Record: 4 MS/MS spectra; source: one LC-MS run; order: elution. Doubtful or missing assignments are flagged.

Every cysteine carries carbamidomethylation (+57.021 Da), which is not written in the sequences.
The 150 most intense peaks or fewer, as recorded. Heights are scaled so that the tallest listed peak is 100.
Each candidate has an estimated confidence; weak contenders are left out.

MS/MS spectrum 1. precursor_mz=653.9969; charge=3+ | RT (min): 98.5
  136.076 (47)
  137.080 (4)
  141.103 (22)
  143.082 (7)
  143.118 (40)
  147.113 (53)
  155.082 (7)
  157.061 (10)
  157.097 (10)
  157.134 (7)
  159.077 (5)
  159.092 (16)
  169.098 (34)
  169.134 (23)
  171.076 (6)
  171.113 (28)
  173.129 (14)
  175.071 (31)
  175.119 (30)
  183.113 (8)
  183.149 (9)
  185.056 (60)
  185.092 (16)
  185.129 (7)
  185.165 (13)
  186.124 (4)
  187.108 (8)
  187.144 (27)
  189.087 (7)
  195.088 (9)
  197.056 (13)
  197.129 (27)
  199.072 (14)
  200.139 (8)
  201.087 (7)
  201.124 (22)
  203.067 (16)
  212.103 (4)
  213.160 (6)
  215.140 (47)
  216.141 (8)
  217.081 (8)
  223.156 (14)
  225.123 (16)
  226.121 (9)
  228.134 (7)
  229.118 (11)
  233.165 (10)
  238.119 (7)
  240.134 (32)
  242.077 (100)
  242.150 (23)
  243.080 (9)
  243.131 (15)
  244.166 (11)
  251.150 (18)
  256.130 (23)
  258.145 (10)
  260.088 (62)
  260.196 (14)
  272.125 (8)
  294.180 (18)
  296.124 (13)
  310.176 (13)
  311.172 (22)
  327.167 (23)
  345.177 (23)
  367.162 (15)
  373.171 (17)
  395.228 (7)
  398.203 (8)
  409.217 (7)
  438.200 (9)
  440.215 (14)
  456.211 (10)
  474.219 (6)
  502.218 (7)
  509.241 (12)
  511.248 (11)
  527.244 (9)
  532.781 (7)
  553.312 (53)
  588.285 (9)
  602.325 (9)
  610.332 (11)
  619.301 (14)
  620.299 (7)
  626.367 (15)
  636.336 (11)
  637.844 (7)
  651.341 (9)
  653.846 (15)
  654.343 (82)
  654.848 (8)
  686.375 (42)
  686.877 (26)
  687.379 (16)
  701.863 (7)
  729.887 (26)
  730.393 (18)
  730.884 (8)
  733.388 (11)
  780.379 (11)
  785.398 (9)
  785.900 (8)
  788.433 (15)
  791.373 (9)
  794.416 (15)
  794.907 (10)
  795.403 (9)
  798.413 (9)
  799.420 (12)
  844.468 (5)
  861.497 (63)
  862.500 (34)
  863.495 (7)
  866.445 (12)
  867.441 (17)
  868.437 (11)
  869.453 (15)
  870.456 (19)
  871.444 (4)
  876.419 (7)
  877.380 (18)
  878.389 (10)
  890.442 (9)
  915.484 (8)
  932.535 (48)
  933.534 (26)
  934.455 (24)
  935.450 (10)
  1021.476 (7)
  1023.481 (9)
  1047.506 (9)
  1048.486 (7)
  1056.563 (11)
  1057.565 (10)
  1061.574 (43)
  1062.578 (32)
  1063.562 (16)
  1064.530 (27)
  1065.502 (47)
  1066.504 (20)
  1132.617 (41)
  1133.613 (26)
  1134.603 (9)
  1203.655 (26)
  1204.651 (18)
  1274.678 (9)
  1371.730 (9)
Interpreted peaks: 147.113 = y1 | 310.176 = y2 | 861.497 = y7 | 932.535 = y8 | 1061.574 = y9 | 1132.617 = y10 | 1203.655 = y11 | 602.325 = y11^2 | 1274.678 = y12 | 637.844 = y12^2 | 1371.730 = y13 | 686.375 = y13^2 | 729.887 = y14^2 | 794.416 = y15^2 | 203.067 = b2 | 260.088 = b3 | 373.171 = b4 | 502.218 = b5 | 844.468 = y7-NH3 | 785.398 = y15-H2O^2 | 870.456 = y17-H2O^2 | 185.056 = b2-H2O | 242.077 = b3-H2O | 175.071 = a2 | 345.177 = a4 | 474.219 = a5 | 238.119 = internal-SPA-H2O | 240.134 = internal-PAA | 256.130 = internal-SPA | 258.145 = internal-SGL | 272.125 = internal-AAE | 311.172 = internal-PAAA | 327.167 = internal-SPAA | 440.215 = internal-PAAAE | 511.248 = internal-PAAAEA | 136.076 = immonium Y | 137.080 = immonium Y isotope | 243.080 = b3-H2O isotope | 686.877 = y13^2 isotope | 687.379 = y13^2 2nd isotope | 730.393 = y14^2 isotope | 785.900 = y15-H2O^2 isotope | 862.500 = y7 isotope | 863.495 = y7 2nd isotope | 933.534 = y8 isotope | 1062.578 = y9 isotope | 1133.613 = y10 isotope | 1204.651 = y11 isotope
Top candidate: DSGLESPAAAEAPLRGQYK
Confidence: 99%
Modifications: none
Theoretical neutral mass: 1958.9698 Da
Organism: Homo sapiens

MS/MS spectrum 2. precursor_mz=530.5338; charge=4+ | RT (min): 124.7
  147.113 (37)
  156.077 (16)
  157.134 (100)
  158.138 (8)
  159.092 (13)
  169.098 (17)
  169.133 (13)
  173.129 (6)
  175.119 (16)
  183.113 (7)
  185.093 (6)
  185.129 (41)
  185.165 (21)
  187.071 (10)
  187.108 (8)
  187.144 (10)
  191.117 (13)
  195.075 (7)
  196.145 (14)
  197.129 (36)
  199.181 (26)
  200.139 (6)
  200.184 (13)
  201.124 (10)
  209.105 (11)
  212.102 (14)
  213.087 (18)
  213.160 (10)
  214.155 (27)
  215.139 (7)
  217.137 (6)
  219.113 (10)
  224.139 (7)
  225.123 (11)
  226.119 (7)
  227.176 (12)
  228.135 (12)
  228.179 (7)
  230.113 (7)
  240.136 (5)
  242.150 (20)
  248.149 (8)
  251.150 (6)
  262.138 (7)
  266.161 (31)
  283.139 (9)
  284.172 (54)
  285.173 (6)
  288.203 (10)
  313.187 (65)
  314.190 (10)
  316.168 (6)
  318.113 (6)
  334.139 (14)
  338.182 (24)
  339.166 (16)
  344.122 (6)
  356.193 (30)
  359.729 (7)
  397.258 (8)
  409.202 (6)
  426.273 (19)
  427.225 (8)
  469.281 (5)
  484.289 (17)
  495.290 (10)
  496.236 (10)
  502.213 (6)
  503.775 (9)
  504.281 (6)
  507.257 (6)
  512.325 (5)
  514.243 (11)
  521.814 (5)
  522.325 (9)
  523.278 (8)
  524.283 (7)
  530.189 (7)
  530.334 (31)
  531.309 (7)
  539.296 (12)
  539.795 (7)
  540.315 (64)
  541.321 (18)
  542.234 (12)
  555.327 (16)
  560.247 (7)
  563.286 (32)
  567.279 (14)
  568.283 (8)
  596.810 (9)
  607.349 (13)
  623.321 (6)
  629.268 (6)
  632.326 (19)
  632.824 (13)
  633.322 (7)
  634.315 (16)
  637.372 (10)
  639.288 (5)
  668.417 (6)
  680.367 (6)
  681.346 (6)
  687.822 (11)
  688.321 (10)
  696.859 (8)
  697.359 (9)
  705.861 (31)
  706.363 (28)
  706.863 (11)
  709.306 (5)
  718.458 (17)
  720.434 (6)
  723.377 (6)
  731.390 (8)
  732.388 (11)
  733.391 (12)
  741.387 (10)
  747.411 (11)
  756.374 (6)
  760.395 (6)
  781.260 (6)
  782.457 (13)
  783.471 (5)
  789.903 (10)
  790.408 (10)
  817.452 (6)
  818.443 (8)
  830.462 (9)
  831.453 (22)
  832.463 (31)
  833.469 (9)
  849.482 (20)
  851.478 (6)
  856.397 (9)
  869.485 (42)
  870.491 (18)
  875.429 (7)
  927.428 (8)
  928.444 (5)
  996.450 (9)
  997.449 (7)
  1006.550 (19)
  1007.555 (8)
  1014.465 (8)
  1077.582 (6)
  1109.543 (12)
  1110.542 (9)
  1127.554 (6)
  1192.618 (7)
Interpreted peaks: 147.113 = y1 | 284.172 = y2 | 397.258 = y3 | 484.289 = y4 | 555.327 = y5 | 668.417 = y6 | 782.457 = y7 | 869.485 = y8 | 1006.550 = y9 | 503.775 = y9^2 | 1077.582 = y10 | 539.296 = y10^2 | 1192.618 = y11 | 596.810 = y11^2 | 632.326 = y12^2 | 705.861 = y13^2 | 741.387 = y14^2 | 789.903 = y15^2 | 185.129 = b2 | 313.187 = b3 | 426.273 = b4 | 540.315 = b5 | 637.372 = b6 | 266.161 = y2-H2O | 851.478 = y8-H2O | 623.321 = y12-H2O^2 | 696.859 = y13-H2O^2 | 157.134 = a2 | 169.098 = internal-PA | 173.129 = internal-SI-CO | 183.113 = internal-SI-H2O | 187.071 = internal-AD | 191.117 = internal-AF-CO | 200.139 = internal-IN-CO | 201.124 = internal-SI | 209.105 = internal-AH | 212.102 = internal-NP | 214.155 = internal-IQ-CO | 219.113 = internal-AF | 228.135 = internal-IN | 242.150 = internal-IQ | 251.150 = internal-IH | 283.139 = internal-NPA | 316.168 = internal-PAF | 334.139 = internal-FAD | 338.182 = internal-SIH | 356.193 = internal-QIN | 469.281 = internal-IQIN | 158.138 = a2 isotope | 285.173 = y2 isotope | 314.190 = b3 isotope | 504.281 = y9^2 isotope | 539.795 = y10^2 isotope | 541.321 = b5 isotope | 632.824 = y12^2 isotope | 633.322 = y12^2 2nd isotope | 697.359 = y13-H2O^2 isotope | 706.363 = y13^2 isotope | 706.863 = y13^2 2nd isotope | 790.408 = y15^2 isotope | 870.491 = y8 isotope | 1007.555 = y9 isotope
Top candidate: AIQINPAFADAHSNLASIHK with an M+1 precursor
Confidence: 90%
Modifications: none
Theoretical neutral mass: 2117.1018 Da
Organism: Homo sapiens

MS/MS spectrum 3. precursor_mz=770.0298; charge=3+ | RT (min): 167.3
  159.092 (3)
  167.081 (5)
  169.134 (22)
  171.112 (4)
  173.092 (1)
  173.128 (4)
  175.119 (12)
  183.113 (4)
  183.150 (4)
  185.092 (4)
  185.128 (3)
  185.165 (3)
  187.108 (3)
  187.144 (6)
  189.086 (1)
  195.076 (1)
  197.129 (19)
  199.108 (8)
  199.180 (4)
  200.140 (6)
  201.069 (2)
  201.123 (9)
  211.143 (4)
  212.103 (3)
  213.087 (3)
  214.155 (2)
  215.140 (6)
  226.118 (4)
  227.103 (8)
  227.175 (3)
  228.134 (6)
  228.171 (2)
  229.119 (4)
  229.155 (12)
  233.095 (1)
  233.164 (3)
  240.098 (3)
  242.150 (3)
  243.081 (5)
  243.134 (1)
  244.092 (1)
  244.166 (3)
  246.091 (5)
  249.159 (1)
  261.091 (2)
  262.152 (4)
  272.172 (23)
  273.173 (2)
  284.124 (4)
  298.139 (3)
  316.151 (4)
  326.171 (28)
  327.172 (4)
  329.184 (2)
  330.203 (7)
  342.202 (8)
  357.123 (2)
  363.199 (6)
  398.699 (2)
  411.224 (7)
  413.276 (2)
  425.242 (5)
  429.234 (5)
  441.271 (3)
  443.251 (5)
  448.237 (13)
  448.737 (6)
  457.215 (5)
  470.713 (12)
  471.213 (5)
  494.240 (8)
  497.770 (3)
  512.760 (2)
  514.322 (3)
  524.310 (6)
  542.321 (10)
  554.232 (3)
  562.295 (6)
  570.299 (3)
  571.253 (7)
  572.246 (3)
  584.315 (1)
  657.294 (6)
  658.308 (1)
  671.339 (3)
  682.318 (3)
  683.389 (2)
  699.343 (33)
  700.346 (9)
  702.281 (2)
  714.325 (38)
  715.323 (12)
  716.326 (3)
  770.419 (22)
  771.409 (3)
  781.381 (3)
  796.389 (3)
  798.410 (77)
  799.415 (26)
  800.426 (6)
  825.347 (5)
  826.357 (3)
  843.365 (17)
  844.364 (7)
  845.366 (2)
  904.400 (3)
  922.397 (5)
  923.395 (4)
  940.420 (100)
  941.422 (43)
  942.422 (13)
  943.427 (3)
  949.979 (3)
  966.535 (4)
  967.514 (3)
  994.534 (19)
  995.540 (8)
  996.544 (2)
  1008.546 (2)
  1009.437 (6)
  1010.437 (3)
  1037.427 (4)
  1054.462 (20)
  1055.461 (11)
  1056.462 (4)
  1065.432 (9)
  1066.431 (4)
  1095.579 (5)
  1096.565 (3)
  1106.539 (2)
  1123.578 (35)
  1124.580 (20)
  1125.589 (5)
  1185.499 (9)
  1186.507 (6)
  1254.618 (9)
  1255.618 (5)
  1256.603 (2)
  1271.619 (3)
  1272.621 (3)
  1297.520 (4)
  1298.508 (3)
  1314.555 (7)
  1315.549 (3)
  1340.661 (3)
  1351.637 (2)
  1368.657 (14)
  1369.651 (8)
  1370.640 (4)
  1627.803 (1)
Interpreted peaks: 175.119 = y1 | 262.152 = y2 | 363.199 = y3 | 494.240 = y4 | 714.325 = y6 | 843.365 = y7 | 940.420 = y8 | 470.713 = y8^2 | 1054.462 = y9 | 1185.499 = y10 | 1314.555 = y11 | 457.215 = b4 | 570.299 = b5 | 699.343 = b6 | 798.410 = b7 | 448.237 = b8^2 | 994.534 = b9 | 497.770 = b9^2 | 1123.578 = b10 | 562.295 = b10^2 | 1254.618 = b11 | 1368.657 = b12 | 1037.427 = y9-NH3 | 1297.520 = y11-NH3 | 682.318 = b6-NH3 | 781.381 = b7-NH3 | 1106.539 = b10-NH3 | 1351.637 = b12-NH3 | 770.419 = a7 | 966.535 = a9 | 1095.579 = a10 | 1340.661 = a12 | 169.134 = internal-VP-CO | 189.086 = internal-TS | 197.129 = internal-VP | 199.108 = internal-PE-CO | 201.123 = internal-EV-CO | 212.103 = internal-NP | 215.140 = internal-LE-CO | 227.103 = internal-PE | 229.119 = internal-EV | 233.095 = internal-MT | 243.081 = internal-EM-H2O | 243.134 = internal-LE | 246.091 = internal-MN | 261.091 = internal-EM | 284.124 = internal-PEG | 326.171 = internal-EVP | 342.202 = internal-LEV | 425.242 = internal-EVPV | 571.253 = internal-PVEMN | 327.172 = internal-EVP isotope | 448.737 = b8^2 isotope | 471.213 = y8^2 isotope | 700.346 = b6 isotope | 715.323 = y6 isotope | 716.326 = y6 2nd isotope | 799.415 = b7 isotope | 800.426 = b7 2nd isotope | 844.364 = y7 isotope | 845.366 = y7 2nd isotope | 941.422 = y8 isotope | 942.422 = y8 2nd isotope | 943.427 = y8 3rd isotope | 995.540 = b9 isotope | 996.544 = b9 2nd isotope | 1055.461 = y9 isotope | 1056.462 = y9 2nd isotope | 1124.580 = b10 isotope | 1125.589 = b10 2nd isotope | 1186.507 = y10 isotope | 1255.618 = b11 isotope | 1315.549 = y11 isotope | 1369.651 = b12 isotope
Top candidate: N(+0.98)GQRLEVPVEMNPEGYMTSR
Confidence: 85%
Other contenders: NGQ(+0.98)RLEVPVEMNPEGYMTSR, probability 15%
The site of the modification is ambiguous.
Modifications: deamidation on N1
Theoretical neutral mass: 2307.0624 Da
Organism: Homo sapiens

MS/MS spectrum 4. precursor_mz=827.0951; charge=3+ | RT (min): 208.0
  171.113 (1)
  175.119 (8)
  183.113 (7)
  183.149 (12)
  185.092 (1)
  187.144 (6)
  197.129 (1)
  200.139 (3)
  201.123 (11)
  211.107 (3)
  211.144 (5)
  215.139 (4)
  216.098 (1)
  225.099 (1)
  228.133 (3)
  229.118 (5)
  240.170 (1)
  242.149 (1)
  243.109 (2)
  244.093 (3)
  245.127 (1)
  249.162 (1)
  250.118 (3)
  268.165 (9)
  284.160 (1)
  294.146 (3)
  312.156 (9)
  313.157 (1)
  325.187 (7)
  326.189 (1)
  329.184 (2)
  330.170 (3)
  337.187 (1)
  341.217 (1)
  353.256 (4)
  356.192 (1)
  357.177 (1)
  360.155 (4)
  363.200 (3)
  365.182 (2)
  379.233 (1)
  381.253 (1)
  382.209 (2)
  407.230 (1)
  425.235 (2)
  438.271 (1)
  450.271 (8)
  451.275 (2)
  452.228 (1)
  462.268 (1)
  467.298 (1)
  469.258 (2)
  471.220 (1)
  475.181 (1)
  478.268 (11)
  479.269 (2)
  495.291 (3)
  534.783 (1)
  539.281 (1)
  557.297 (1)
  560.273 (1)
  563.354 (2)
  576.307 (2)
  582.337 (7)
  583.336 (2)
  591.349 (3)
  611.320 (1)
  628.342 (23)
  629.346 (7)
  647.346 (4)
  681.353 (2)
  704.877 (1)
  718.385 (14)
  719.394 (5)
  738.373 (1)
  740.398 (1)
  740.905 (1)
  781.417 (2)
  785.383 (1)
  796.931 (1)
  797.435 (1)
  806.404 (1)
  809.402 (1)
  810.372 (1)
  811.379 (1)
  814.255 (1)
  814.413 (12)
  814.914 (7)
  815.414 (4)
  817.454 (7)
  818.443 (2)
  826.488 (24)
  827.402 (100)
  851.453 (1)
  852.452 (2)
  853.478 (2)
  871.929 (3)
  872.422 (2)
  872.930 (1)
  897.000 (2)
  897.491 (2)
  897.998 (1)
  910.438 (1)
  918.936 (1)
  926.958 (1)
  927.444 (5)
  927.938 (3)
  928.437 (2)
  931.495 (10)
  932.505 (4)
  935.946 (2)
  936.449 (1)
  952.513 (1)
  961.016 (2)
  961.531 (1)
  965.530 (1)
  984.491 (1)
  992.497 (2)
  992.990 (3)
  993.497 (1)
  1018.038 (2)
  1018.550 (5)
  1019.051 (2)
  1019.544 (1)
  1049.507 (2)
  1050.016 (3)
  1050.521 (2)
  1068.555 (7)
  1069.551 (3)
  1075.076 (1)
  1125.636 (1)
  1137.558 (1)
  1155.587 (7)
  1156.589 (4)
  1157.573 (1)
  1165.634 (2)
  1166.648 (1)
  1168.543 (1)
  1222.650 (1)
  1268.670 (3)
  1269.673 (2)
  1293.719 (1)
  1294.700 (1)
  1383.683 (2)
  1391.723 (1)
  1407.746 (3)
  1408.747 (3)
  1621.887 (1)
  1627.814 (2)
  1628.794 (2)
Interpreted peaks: 175.119 = y1 | 363.200 = y3 | 462.268 = y4 | 576.307 = y5 | 647.346 = y6 | 718.385 = y7 | 817.454 = y8 | 931.495 = y9 | 1068.555 = y10 | 534.783 = y10^2 | 1155.587 = y11 | 1268.670 = y12 | 1383.683 = y13 | 1627.814 = y15 | 814.413 = y15^2 | 871.929 = y16^2 | 935.946 = y17^2 | 992.497 = y18^2 | 1049.507 = y19^2 | 171.113 = b2 | 268.165 = b3 | 381.253 = b4 | 495.291 = b5 | 851.453 = b8 | 245.127 = y2-NH3 | 926.958 = y17-H2O^2 | 927.444 = y17-NH3^2 | 478.268 = b5-NH3 | 591.349 = b6-NH3 | 240.170 = a3 | 353.256 = a4 | 467.298 = a5 | 242.149 = internal-VAA | 325.187 = internal-PLN | 341.217 = internal-LNL | 356.192 = internal-NLQ | 357.177 = internal-LQD | 360.155 = internal-DPF | 382.209 = internal-GPLN | 438.271 = internal-PLNL | 452.228 = internal-LSHN | 471.220 = internal-NLQD | 475.181 = internal-DPFD | 560.273 = internal-PFDLS | 681.353 = internal-PLNLQD | 326.189 = internal-PLN isotope | 479.269 = b5-NH3 isotope | 719.394 = y7 isotope | 814.914 = y15^2 isotope | 815.414 = y15^2 2nd isotope | 852.452 = b8 isotope | 927.938 = y17-NH3^2 isotope | 928.437 = y17-NH3^2 2nd isotope | 932.505 = y9 isotope | 936.449 = y17^2 isotope | 992.990 = y18^2 isotope | 993.497 = y18^2 2nd isotope | 1050.016 = y19^2 isotope | 1050.521 = y19^2 2nd isotope | 1069.551 = y10 isotope | 1156.589 = y11 isotope | 1269.673 = y12 isotope
Top candidate: LGPLNLQDPFDLSHNVAANVTSR with an M+1 precursor
Confidence: 80%
Other contenders: LGPLNLQ(+0.98)DPFDLSHNVAANVTSR, probability 5%
Organism: Homo sapiens

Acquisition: Organism(s): Homo sapiens. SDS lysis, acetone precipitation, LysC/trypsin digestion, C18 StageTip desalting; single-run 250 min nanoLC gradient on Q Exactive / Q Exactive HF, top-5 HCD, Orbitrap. Digested with trypsin. MS2 fragmentation method: HCD.